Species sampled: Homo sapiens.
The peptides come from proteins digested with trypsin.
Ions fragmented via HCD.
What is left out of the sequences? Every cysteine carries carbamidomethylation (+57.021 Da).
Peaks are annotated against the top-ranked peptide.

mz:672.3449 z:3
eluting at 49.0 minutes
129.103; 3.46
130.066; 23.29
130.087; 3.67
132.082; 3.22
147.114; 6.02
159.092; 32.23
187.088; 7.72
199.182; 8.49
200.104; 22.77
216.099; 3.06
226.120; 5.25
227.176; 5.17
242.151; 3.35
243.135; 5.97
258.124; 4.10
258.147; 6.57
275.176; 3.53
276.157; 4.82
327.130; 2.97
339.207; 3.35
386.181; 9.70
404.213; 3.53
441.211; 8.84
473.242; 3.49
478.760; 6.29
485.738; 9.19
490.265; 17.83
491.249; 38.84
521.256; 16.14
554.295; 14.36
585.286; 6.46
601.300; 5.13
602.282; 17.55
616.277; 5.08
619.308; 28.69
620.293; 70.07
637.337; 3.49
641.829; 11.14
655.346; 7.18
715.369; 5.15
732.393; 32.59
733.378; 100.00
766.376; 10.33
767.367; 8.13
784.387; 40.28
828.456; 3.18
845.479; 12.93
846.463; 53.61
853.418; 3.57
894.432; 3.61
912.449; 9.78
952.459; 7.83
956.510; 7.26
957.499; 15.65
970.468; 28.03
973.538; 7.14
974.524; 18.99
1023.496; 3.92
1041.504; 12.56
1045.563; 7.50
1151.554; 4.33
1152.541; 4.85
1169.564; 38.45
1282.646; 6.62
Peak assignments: 147.114: y(1); 276.157: y(2); 404.213: y(3); 491.249: y(4); 620.293: y(5); 733.378: y(6); 846.463: y(7); 974.524: y(8); 1045.563: y(9); 339.207: b(3); 554.295: b(5); 655.346: b(6); 784.387: b(7); 970.468: b(8); 1041.504: b(9); 1169.564: b(10); 1282.646: b(11); 129.103: y(1)-H2O; 130.087: y(1)-NH3; 258.147: y(2)-H2O; 473.242: y(4)-H2O; 602.282: y(5)-H2O; 715.369: y(6)-H2O; 828.456: y(7)-H2O; 956.510: y(8)-H2O; 957.499: y(8)-NH3; 478.760: y(8)-H2O++; 894.432: y(15)-NH3++; 637.337: b(6)-H2O; 766.376: b(7)-H2O; 767.367: b(7)-NH3; 952.459: b(8)-H2O; 1023.496: b(9)-H2O; 1151.554: b(10)-H2O; 1152.541: b(10)-NH3; 199.182: int LL-CO; 200.104: int AQ; 216.099: int QS; 226.120: int PQ; 227.176: int LL; 242.151: int QL; 243.135: int LE; 258.124: int WA; 441.211: int PQSQ; 159.092: imm(W)
Candidates, best first:
1. LPQSQTEWAQLLESQQ[+0.9840]K	moderate
2. LPQSQTEWAQLLESQ[+0.9840]QK	very weak
Source protein: Protein Aster-B (GRAMD1B, Q3KR37) | Position in protein: 671-687